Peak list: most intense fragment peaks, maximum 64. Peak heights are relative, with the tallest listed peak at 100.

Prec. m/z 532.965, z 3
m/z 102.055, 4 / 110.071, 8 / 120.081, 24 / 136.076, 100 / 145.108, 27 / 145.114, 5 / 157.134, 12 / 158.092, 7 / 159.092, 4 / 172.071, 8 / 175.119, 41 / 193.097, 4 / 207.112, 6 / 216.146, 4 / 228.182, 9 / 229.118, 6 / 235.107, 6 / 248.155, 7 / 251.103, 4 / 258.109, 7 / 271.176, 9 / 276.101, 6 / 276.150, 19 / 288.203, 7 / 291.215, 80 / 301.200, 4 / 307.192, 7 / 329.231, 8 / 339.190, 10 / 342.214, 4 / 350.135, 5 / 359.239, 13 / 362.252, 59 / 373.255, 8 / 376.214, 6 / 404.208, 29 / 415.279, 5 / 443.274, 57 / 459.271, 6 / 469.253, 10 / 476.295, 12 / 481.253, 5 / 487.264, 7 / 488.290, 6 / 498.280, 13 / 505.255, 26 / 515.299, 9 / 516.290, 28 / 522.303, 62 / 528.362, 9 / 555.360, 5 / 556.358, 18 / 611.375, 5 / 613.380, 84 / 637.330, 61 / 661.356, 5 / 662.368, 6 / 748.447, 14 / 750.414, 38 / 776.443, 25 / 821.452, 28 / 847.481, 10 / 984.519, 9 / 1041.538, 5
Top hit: [+144.1021]-ALNLGYALDYALR
Probability: 0.99
Modified residues: an iTRAQ 4-plex tag on the N-terminus
Calculated monoisotopic mass: 1595.8793 Da
Bonds covered: 12 of 12
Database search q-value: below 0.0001
Species: Mus musculus
Matched peaks:
136.076  imm(Y)
145.108  whole tag
158.092  y1-NH3
175.119  y1
207.112  internal YA-CO
216.146  b1
229.118  internal LD
235.107  internal YA
271.176  y2-NH3
288.203  y2
329.231  b2
342.214  y3-NH3
350.135  internal DYA
359.239  y3
415.279  a3
443.274  b3
522.303  y4
528.362  a4
556.358  b4
613.380  b5
637.330  y5
748.447  a6
750.414  y6
776.443  b6
821.452  y7
847.481  b7
984.519  y8
1041.538  y9

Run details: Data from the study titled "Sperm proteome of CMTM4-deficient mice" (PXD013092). Organism: Mus musculus. Conditions of this sample: material: sperm; itraq mix: Cmtm4 knockout and wild type. Enzymatic digestion was performed using trypsin. Analysis was carried out on Q Exactive.